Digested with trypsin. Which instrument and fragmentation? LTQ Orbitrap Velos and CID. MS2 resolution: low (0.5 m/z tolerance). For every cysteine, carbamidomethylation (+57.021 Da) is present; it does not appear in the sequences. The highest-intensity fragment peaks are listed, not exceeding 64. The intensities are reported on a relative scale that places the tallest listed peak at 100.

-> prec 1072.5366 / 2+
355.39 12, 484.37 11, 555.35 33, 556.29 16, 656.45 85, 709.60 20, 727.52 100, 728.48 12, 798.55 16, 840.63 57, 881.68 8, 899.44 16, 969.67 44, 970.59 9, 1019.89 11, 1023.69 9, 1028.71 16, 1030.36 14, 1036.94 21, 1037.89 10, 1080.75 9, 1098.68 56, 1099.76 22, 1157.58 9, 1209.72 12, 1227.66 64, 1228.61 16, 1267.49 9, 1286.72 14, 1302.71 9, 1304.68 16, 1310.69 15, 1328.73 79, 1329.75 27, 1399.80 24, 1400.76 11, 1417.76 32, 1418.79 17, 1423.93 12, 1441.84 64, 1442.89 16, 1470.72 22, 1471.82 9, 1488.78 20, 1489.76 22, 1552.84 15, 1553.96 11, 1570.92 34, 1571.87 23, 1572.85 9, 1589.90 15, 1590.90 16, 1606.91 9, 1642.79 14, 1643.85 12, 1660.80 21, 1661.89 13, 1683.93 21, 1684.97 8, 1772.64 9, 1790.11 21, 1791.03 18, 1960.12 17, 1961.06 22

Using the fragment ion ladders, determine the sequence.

The precursor ion at m/z 1072.5366 carries charge 2+, so its neutral mass is 2143.059 Da.

y ions read from the C-terminal end; the starting point is water plus a proton (19.018):
y? 355.39: +336.37 = a stretch of undetermined residues
y? 484.37: +128.98 = E
y? 555.35: +70.98 = A
y? 656.45: +101.10 = T
y? 727.52: +71.07 = A
y? 840.63: +113.11 = L/I
y? 969.67: +129.04 = E
y? 1098.68: +129.01 = E
y? 1227.66: +128.98 = E
y? 1328.73: +101.07 = T
y? 1441.84: +113.11 = L/I
y? 1570.92: +129.08 = E
y? 1683.93: +113.01 = L/I
Whole peptide (MH+) minus the last y ion: 460.14 = a stretch of undetermined residues

Reading from the N-terminal end, the b series starts at a proton (1.007):
b? 1304.68: +1303.67 = a stretch of undetermined residues
b? 1417.76: +113.08 = L/I
b? 1488.78: +71.02 = A
b? 1589.90: +101.12 = T
b? 1660.80: +70.90 = A
b? 1960.12: +299.32 = possibly L/I + W
What remains between the final b ion and the whole peptide (MH+, less water)? 165.94 = a stretch of undetermined residues

Given the precursor mass, the b ion at 1960.12 and the y ion at 355.39 break bonds that are 170.44 apart: possibly A + V, or G + L/I

That gives <gap 460.14>LELTEEELATAE<gap 170.44><gap 165.94>; these steps do not settle the rest. Each L may be isoleucine.

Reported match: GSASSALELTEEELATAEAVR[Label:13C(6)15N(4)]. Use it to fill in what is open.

The gap of 460.14 is GSASSA, calculated 460.192.
The gap of 170.44 is AV, calculated 170.106.
The gap of 165.94 is R[Label:13C(6)15N(4)], calculated 166.109.
Its calculated mass is 2143.052 Da, and the precursor gives 2143.059.

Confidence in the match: almost certain, 99%
Explained peaks: y3 = 355.39, y4 = 484.37, y5 = 555.35, y6 = 656.45, y7 = 727.52, y7 13C = 728.48, b9-H2O = 798.55, y8 = 840.63, b10-H2O = 899.44, y9 = 969.67, y9 13C = 970.59, y10 = 1098.68, y10 13C = 1099.76, b12-H2O = 1157.58, y11-H2O = 1209.72, y11 = 1227.66, y11 13C = 1228.61, b13-H2O = 1286.72, b13 = 1304.68, y12-H2O = 1310.69, y12 = 1328.73, y12 13C = 1329.75, b14-H2O = 1399.80, b14-H2O 13C = 1400.76, b14 = 1417.76, b14 13C = 1418.79, y13 = 1441.84, y13 13C = 1442.89, b15-H2O = 1470.72, b15-H2O 13C = 1471.82, b15 = 1488.78, b15 13C = 1489.76, y14-H2O = 1552.84, y14-H2O 13C = 1553.96, y14 = 1570.92, b16 = 1589.90, b16 13C = 1590.90, b17-H2O = 1642.79, b17-H2O 13C = 1643.85, b17 = 1660.80, b17 13C = 1661.89, y15 = 1683.93, y15 13C = 1684.97, b20 = 1960.12, b20 13C = 1961.06